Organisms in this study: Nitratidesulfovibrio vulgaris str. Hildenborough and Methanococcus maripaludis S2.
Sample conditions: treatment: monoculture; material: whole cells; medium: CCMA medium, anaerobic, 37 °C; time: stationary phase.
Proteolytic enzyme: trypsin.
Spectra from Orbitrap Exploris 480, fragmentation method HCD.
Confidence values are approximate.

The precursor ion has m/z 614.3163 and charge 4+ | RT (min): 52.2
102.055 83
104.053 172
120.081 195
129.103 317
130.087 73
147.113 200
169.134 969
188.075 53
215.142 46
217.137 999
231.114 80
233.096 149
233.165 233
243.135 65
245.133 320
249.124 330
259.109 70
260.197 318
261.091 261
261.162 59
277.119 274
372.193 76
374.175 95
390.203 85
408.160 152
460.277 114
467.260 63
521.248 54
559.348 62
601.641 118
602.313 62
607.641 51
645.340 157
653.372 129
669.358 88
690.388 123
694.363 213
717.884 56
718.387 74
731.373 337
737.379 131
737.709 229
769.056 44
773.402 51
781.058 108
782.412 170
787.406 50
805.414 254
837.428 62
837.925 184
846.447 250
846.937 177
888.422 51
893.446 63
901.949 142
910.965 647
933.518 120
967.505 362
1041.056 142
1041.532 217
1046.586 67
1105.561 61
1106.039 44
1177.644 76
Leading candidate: LMEFIEQEEKMLKDMVAEIK (99%)
PTMs: none; Monoisotopic mass: 2453.2256 Da; Observed mass: 2453.236 Da
Annotated peaks:
102.055 83 immonium E
104.053 172 immonium M
120.081 195 immonium F
129.103 317 y1-H2O
130.087 73 y1-NH3
147.113 200 y1
169.134 969 ?
188.075 53 ?
215.142 46 int(IE-CO)
217.137 999 a2
231.114 80 ?
233.096 149 int(ME-CO)
233.165 233 int(FI-CO)
243.135 65 int(IE)
245.133 320 b2
249.124 330 int(EF-CO)
259.109 70 int(EF-H2O)
260.197 318 y2
261.091 261 int(ME)
261.162 59 int(FI)
277.119 274 int(EF)
372.193 76 int(EFI-H2O)
374.175 95 b3
390.203 85 int(EFI)
408.160 152 int(MEF)
460.277 114 y4
467.260 63 y8²⁺
521.248 54 b4
559.348 62 y5
601.641 118 ?
602.313 62 ?
607.641 51 y15³⁺
645.340 157 y16³⁺
653.372 129 y11²⁺
669.358 88 ?
690.388 123 y6
694.363 213 y17³⁺
717.884 56 y12²⁺
718.387 74 y12²⁺ iso1
731.373 337 ?
737.379 131 y18³⁺
737.709 229 y18³⁺ iso1
769.056 44 ?
773.402 51 y13-H2O²⁺
781.058 108 y19³⁺
782.412 170 y13²⁺
787.406 50 y7-H2O
805.414 254 y7
837.428 62 y14-H2O²⁺
837.925 184 y14-NH3²⁺
846.447 250 y14²⁺
846.937 177 ?
888.422 51 ?
893.446 63 ?
901.949 142 y15-H2O²⁺
910.965 647 y15²⁺
933.518 120 y8
967.505 362 y16²⁺
1041.056 142 ?
1041.532 217 ?
1046.586 67 y9
1105.561 61 y18²⁺
1106.039 44 ?
1177.644 76 y10